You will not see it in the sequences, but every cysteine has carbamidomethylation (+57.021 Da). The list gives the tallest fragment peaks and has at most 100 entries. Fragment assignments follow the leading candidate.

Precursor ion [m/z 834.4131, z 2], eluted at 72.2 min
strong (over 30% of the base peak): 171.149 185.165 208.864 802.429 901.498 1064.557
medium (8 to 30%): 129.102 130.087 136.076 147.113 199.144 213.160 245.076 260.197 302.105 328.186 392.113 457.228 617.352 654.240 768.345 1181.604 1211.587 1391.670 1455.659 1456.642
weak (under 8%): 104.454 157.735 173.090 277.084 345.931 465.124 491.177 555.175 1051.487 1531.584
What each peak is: 147.113 (y1) | 260.197 (y2) | 617.352 (y5) | 802.429 (y7) | 901.498 (y8) | 1064.557 (y9) | 1211.587 (y10) | 1455.659 (y12) | 213.160 (b2) | 328.186 (b3) | 457.228 (b4) | 1051.487 (b9) | 129.102 (y1-H2O) | 130.087 (y1-NH3) | 1391.670 (y12-CH4SO) | 185.165 (a2) | 245.076 (internal DE) | 277.084 (internal EM(+15.99)) | 392.113 (internal DEM(+15.99)) | 555.175 (internal DEM(+15.99)Y) | 136.076 (immonium Y)
Putative peptide: VLDEM(+15.99)YVGQDELIK
Probability: 99%
Could also be: -
PTMs: oxidation on M5; Formula: C73H118N16O26S; Mass error: -0.4 ppm; Backbone bonds with an ion: 9 of 13; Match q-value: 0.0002; Measured neutral mass: 1666.812 Da; Residues the ladder does not order: V1-L2, G8-Q9, D10-L12

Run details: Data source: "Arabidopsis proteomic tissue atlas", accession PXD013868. The sample was sourced from Arabidopsis thaliana. Protease used: trypsin. Instrument: Q Exactive HF, HCD.